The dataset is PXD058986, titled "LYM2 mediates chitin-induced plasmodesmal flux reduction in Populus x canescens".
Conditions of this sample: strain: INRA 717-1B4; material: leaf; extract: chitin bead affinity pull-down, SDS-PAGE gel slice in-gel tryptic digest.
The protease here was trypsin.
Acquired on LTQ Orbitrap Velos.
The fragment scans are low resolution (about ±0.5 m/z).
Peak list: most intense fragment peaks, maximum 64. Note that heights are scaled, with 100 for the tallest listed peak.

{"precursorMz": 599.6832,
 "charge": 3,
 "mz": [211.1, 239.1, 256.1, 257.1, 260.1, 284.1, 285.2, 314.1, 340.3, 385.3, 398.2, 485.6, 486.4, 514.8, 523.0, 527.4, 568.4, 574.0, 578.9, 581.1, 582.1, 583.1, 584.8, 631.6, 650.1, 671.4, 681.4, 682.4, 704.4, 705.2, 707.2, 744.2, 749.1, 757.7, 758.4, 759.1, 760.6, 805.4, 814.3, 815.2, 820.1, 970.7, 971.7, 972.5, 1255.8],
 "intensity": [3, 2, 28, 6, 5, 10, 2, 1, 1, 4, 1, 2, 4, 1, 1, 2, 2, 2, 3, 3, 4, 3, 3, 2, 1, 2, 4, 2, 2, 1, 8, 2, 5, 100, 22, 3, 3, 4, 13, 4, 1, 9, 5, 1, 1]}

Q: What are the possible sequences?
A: (cam)-IITNSIKPELLEELK, probability 85%; alternatively another sequence or form, probability 15%

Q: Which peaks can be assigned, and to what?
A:
ion	m/z
a2+	256.1
y2+	260.1
b2+	284.1
b3+	385.3
b9++	527.4
b5-H2O+	568.4
a6+	671.4
b6-H2O+	681.4
b6-H2O+ 13C	682.4
y12++	707.2
y13++	757.7
b13-H2O++	760.6
y14++	814.3
y8+	970.7
y8+ 13C	971.7

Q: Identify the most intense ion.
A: mz=757.7; ion=y13++; description=the last 13 residues (TNSIKPELLEELK), charge 2+

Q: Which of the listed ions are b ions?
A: b2, b3 and b9.

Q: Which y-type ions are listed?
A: y2, y8, y12, y13 and y14.